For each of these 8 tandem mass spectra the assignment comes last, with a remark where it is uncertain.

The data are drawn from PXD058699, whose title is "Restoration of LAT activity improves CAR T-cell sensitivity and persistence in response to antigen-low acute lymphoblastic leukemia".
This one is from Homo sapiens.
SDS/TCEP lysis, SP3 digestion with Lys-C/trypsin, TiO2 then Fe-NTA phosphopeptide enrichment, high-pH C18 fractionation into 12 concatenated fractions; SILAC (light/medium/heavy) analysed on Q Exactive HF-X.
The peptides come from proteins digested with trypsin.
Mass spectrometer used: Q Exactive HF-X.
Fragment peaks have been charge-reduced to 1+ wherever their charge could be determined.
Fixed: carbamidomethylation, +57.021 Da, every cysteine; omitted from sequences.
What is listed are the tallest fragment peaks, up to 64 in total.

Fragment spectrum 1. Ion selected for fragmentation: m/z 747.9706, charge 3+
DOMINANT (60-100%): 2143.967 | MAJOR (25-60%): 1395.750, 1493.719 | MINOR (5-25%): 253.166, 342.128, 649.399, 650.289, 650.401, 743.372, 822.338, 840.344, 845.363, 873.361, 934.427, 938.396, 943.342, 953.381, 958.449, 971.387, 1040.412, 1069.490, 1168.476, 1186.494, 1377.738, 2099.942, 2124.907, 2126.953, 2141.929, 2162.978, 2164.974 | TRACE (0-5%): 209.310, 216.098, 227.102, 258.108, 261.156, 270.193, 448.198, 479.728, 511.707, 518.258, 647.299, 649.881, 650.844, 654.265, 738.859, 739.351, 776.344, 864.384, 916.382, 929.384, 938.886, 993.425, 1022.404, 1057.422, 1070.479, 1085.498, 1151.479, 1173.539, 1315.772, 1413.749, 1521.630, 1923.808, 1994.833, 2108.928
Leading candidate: ETQTHENMSQLS[+79.9663]EEEQNK - 90%
Fragment annotation:
b11^2	650.289
y8-98	958.449
y7-98	845.363
b7-18	822.338
b9-18	1040.412
b8-18	953.381
b10-18	1168.476
b10	1186.494
b3-17	342.128
b7	840.344
y7	943.342
b8	971.387
y6	776.344
y5	647.299
y2	261.156
y10-98	1173.539
y4	518.258
y8-98^2	479.728

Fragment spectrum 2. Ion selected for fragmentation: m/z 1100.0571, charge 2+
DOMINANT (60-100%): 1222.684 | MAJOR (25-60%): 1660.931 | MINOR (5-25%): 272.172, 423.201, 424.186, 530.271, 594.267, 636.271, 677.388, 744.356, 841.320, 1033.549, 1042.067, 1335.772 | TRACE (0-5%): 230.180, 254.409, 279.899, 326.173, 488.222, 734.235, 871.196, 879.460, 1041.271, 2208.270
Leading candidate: QTQT[+79.9663]PDLLPEALEAQVLPR - 50%; QT[+79.9663]QTPDLLPEALEAQVLPR - 10%; something unlisted - 40%
Fragment annotation for the leading candidate:
y11	1222.684
y15	1660.931
y12	1335.772
y2	272.172
b8-98	879.460
internal PDL	326.173
b6-17	734.235

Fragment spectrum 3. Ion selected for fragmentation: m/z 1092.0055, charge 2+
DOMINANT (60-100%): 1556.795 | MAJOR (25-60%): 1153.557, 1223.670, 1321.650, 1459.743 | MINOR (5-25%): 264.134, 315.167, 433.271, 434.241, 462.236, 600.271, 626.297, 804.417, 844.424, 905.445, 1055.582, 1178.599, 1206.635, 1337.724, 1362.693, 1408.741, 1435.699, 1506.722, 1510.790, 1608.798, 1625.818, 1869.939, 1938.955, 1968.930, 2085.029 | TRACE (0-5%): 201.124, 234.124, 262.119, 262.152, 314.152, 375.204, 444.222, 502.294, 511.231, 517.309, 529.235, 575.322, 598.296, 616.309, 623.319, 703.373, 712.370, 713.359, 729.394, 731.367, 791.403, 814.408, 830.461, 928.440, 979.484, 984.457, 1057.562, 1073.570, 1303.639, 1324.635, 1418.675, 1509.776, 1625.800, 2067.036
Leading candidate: AGSPFS[+79.9663]PPPSSSSLTGEAAISR - 90%
Fragment annotation:
y16	1556.795
y15	1459.743
y17-98	1625.818
y14	1362.693
y19-98	1869.939
b7-98	626.297
y12	1178.599
y8	804.417
b6-98	529.235
y7	703.373
y11-18	1073.570
y19^2	984.457
y5	517.309
y2	262.152

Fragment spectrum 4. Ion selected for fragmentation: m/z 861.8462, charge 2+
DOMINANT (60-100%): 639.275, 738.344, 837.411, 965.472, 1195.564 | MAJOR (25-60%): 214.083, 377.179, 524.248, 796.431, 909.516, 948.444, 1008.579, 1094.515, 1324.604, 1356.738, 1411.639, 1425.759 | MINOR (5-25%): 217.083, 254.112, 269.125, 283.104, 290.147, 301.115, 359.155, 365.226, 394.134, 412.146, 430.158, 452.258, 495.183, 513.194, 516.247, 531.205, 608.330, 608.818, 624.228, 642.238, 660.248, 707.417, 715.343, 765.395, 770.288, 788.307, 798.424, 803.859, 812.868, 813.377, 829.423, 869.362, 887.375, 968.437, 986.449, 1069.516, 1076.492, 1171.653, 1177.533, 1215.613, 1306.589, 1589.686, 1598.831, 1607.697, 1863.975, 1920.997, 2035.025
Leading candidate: S[+79.9663]SGSETEQVVDFSDR - 50%; SS[+79.9663]GSETEQVVDFSDR - 45%; SSGS[+79.9663]ETEQVVDFSDR - 5%
Fragment annotation for the leading candidate:
y6	738.344
y10	1195.564
y5	639.275
y7	837.411
y8	965.472
y9	1094.515
y12	1411.639
y4	524.248
b3-98	214.083
y11	1324.604
y3	377.179
y8-17	948.444
b9-98	887.375
precursor-98^2 M+1	813.377
b5-98	430.158
b7-98	660.248
b4-98	301.115
b8-98	788.307
b10-98	986.449
precursor-98^2	812.868
internal TEQ	359.155
b6-98	531.205
y11-18	1306.589
y2	290.147
internal SE	217.083

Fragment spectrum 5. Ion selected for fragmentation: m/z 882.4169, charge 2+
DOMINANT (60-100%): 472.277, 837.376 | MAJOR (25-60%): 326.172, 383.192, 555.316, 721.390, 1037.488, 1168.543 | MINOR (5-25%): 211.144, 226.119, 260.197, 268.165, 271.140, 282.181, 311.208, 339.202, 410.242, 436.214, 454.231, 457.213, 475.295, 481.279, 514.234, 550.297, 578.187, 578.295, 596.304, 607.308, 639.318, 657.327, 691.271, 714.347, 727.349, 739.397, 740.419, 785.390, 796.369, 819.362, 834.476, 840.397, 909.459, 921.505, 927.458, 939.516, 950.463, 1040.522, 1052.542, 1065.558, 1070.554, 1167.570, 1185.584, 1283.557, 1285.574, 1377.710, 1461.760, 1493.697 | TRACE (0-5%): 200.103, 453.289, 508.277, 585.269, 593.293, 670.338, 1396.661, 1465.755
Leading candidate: AAAGPLDMSLPST[+79.9663]PDIK - 95%; AAAGPLDMSLPS[+79.9663]TPDIK - 5%
Fragment annotation for the leading candidate:
y7	837.376
y4	472.277
y5-98	555.316
internal PLD	326.172
y9	1037.488
internal GPLD	383.192
y10	1168.543
y7-98	739.397
y11	1283.557
y2	260.197
y8	950.463
y13	1493.697
internal PST[+79.9663]PD	578.187
internal AGP	226.119
internal AGPL	339.202
internal PST[+79.9663]PDI	691.271
y10-98	1070.554
y9-98	939.516
b7	596.304
b4	271.140
b7-18	578.295
y11-98	1185.584
internal GPL	268.165
internal PLDM	457.213
internal PLDMSL	657.327
internal PL	211.144
b10-18	909.459
b9-18	796.369
b6	481.279
b8	727.349
y7-18	819.362
b10	927.458
y11-98^2	593.293
internal AAG	200.103
y12	1396.661

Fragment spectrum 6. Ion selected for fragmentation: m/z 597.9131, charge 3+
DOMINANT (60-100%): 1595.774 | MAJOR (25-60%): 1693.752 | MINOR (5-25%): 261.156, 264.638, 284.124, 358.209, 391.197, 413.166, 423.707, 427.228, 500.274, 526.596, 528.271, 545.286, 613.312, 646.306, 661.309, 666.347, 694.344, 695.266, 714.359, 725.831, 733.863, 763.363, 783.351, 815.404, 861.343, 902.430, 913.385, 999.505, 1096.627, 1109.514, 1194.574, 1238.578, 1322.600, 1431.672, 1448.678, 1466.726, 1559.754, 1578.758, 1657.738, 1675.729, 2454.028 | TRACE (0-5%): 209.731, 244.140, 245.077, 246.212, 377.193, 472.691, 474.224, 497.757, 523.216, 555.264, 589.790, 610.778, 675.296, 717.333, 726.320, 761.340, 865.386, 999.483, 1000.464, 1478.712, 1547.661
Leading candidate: SRFHS[+79.9663]PSTTWS[+79.9663]PNK - 98%
Fragment annotation:
b4	528.271
y3	358.209
b7-18	861.343
y7-98	815.404
a4	500.274
y6-98	714.359
y8-98	902.430
b5	695.266
y5-98	613.312
y4-98	427.228
b6-98	694.344
y7	913.385
b4^2	264.638
y2	261.156
y9-98	999.483
b2	244.140

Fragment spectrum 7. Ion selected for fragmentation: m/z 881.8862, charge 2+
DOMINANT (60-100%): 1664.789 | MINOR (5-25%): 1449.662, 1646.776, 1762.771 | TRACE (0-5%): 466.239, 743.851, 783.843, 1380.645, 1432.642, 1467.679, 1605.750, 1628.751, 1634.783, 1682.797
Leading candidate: S[+79.9663]KSIEEREEEYQR - 65%; SKS[+79.9663]IEEREEEYQR - 25%
Fragment annotation for the leading candidate:
precursor	1762.771
y11-18	1449.662
y10	1380.645
y11	1467.679
y3	466.239

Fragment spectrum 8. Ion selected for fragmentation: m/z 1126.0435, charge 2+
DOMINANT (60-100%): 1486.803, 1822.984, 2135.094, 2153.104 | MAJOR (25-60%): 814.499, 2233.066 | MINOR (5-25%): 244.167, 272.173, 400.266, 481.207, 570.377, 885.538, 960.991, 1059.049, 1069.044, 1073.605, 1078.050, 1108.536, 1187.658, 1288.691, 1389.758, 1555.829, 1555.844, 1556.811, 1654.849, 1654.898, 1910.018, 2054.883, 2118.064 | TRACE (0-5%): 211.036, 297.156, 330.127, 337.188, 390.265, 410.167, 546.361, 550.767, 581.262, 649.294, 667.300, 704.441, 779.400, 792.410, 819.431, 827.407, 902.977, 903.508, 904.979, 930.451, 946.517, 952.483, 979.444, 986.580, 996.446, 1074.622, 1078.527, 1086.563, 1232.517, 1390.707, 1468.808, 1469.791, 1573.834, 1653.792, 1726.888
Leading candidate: ENSPAVS[+79.9663]PTTNSTAPFGLKPR - 99%
Fragment annotation:
y14	1486.803
y18-98	1822.984
y7	814.499
y16-98	1654.898
y2	272.173
y19-98	1910.018
y8	885.538
y10	1073.605
y11	1187.658
b5-18	481.207
y18^2	960.991
y12	1288.691
y15-98	1555.829
y3	400.266
y13	1389.758
y5	570.377
y9	986.580
b4-18	410.167
y15	1653.792
y14-17	1469.791
y15^2	827.407
b6-17	581.262
y18-17^2	952.483
y14-18	1468.808
b7-98	667.300